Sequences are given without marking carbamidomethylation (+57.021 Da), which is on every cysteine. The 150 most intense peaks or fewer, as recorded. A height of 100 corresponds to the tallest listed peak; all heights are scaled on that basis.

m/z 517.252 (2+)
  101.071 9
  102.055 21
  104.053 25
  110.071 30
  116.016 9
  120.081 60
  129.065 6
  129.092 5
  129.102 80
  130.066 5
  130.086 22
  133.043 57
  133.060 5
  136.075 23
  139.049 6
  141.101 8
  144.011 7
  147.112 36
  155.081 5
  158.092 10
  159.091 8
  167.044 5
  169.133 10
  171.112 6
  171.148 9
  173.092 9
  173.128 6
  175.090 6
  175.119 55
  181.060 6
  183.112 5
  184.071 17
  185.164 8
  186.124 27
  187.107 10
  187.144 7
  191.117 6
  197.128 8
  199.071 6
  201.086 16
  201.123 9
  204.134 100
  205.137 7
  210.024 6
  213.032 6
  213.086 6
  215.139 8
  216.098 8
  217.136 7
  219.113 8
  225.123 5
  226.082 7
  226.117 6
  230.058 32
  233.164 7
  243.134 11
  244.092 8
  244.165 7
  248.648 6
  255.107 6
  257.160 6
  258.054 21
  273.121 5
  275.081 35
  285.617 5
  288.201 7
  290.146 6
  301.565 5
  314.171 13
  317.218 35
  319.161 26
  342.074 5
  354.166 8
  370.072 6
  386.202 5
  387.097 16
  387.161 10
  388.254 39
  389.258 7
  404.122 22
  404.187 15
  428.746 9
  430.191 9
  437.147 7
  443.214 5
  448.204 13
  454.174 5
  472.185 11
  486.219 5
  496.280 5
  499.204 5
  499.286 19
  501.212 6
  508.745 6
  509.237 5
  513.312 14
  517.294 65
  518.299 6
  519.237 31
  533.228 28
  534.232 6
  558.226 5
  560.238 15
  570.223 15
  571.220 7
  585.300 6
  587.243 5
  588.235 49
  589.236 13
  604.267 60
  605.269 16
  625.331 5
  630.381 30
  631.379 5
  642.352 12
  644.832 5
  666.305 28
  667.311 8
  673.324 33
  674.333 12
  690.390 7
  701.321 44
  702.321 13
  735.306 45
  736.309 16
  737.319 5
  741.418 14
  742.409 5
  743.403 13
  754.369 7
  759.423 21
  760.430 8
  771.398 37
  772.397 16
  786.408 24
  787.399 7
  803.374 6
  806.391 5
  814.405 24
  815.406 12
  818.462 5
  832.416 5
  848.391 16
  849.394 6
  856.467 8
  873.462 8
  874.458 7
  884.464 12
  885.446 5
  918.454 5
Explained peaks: 147.112 y1 +K; 204.134 y2 +G; 317.218 y3 +I; 388.254 y4 +A; 630.381 y6 +IE; 759.423 y7 +E; 873.462 y8 +N; 275.081 b2 +CN; 404.122 b3 +E; 129.102 y1-H2O; 130.086 y1-NH3; 186.124 y2-H2O; 187.107 y2-NH3; 499.286 y5-H2O; 741.418 y7-H2O; 258.054 b2-NH3; 387.097 b3-NH3; 133.043 a1; 314.171 IEA internal; 443.214 EIEA internal; 486.219 NEIE internal; 102.055 imm. E; 205.137 y2 13C; 389.258 y4 13C; 631.379 y6 13C; 760.430 y7 13C; 874.458 y8 13C
Rank 1: CNEIEAIGK (very strong, 99%)
Modified residues: only the fixed ones | Explained intensity: 30% | Protein: FZ domain-containing protein (DPMN_184163, A0A9D4DKD5) | Protein positions: 421-429
Another precursor seems to contribute: DRDNSLLMAENDR, charge 3, m/z 516.91; its peaks: 175.119 y1; 290.146 y2; 387.161 b3; 404.187 y3; 533.228 y4; 588.235 b5; 604.267 y5; 701.321 b6; 735.306 y6; 814.405 b7; 848.391 y7

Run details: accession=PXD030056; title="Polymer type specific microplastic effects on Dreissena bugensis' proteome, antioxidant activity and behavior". The sample was taken from Dreissena rostriformis bugensis. The proteins underwent trypsin digestion. Tandem mass spectra were obtained on Q Exactive HF-X.